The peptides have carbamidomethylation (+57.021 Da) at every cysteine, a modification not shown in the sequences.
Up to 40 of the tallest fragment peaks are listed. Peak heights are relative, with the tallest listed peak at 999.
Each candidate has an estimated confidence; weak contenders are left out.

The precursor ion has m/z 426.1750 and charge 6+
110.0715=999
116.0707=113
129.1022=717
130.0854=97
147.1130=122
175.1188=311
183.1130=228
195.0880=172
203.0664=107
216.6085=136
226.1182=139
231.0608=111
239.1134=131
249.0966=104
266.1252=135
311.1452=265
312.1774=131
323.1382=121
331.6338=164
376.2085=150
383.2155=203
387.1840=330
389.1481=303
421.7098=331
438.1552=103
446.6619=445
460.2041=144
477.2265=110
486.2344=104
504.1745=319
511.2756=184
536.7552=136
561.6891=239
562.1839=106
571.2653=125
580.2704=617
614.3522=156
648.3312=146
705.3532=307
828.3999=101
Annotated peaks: 110.0715 is imm. H, 175.1188 is y1, 195.0880 is internal GH, 203.0664 is internal SD, 231.0608 is internal DD, 249.0966 is b2-NH3, 266.1252 is b2, 312.1774 is y2, 331.6338 is b6 2+, 383.2155 is y3, 387.1840 is y10 3+, 389.1481 is b7 2+, 421.7098 is y7 2+, 446.6619 is b8 2+, 460.2041 is b4, 477.2265 is y8-H2O 2+, 486.2344 is y8 2+, 504.1745 is b9 2+, 511.2756 is y4, 536.7552 is y9 2+, 561.6891 is b10 2+, 571.2653 is y10-H2O 2+, 580.2704 is y10 2+, 648.3312 is y5, 705.3532 is y6
ID: HQGHSDDDDDDGVSTEHGHQAHR
Reliability: 0.99
Chemical formula: C99H142N38O43
Monoisotopic mass: 2551.0093 Da
Share of listed intensity explained: 70%
Source protein: Histidine-rich calcium-binding protein (Hrc, Q9WVE4)
Residues: 215-237
Precursor neutral mass: 2551.006 Da
Residues the ladder does not order: H1-Q2, G3-H4, S5-D6, D11-V13

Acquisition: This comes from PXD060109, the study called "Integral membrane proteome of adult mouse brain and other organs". Sample origin: Mus musculus. The sample: genotype: wild type; material: heart; extract: integral membrane fraction (carbonate-extracted); time: adult. The proteins had been digested by trypsin.